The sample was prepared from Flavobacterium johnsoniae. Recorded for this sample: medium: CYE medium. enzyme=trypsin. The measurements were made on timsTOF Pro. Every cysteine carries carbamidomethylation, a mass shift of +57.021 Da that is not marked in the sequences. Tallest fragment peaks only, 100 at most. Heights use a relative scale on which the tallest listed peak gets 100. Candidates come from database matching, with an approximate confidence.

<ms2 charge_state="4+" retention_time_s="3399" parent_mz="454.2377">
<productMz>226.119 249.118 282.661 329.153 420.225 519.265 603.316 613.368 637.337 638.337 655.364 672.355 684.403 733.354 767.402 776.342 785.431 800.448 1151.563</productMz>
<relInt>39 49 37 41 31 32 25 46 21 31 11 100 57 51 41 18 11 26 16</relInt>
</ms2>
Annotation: 672.355 (y6), 800.448 (y7 +K), 637.337 (b5), 733.354 (b12-H2O 2+)
Likeliest peptide: FDKVFFETKPEDLAK (toss-up, 60%)
Measured neutral mass: 1812.922 Da